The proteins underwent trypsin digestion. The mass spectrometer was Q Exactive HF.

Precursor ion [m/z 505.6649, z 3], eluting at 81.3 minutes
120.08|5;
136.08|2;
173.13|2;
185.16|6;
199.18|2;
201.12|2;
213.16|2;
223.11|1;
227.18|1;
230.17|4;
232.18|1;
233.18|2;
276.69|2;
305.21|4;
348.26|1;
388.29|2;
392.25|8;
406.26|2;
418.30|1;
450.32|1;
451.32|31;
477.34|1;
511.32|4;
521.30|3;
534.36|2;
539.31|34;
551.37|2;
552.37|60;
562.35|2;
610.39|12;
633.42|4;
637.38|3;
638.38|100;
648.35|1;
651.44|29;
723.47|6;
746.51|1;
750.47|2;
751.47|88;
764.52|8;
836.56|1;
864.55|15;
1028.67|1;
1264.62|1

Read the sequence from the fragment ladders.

The precursor, m/z 505.6649 with charge state 3+, has neutral mass 1513.973 Da.

y series | from C-terminus | start H2O + H+ (19.018):
y1 451.32: +432.30 = K(+304.21)
y2 552.37: +101.05 = T
y3 651.44: +99.07 = V
y4 764.52: +113.08 = L/I
Going from the last y ion to the whole peptide (MH+): 750.46 = a gap (residues unknown)

b ions, from the N-terminus, starting at a proton (1.007):
b1 392.25: +391.24 = S with the terminal +304.21
b2 539.31: +147.06 = F
b3 638.38: +99.07 = V
b4 751.47: +113.09 = L/I
b5 864.55: +113.08 = L/I
End of the b ladder to MH+ - H2O: 632.42 = a gap (residues unknown)

Peptide match [TMTpro]-SFVIIVTK[TMTpro]; calc. mass 1513.973 Da. The steps do not tell L from I, so the letters chosen there are not shown by the ladders.

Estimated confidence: 0.99
Fragment assignments:
120.08	F immonium
173.13	VT-CO internal
185.16	VI-CO internal
199.18	II-CO internal
201.12	VT internal
213.16	VI internal
227.18	II internal
276.69	y2++
305.21	tag ion
392.25	b1
451.32	y1
511.32	a2
521.30	b2-H2O
534.36	y2-H2O
539.31	b2
552.37	y2
610.39	a3
633.42	y3-H2O
638.38	b3
651.44	y3
723.47	a4
746.51	y4-H2O
751.47	b4
764.52	y4
836.56	a5
864.55	b5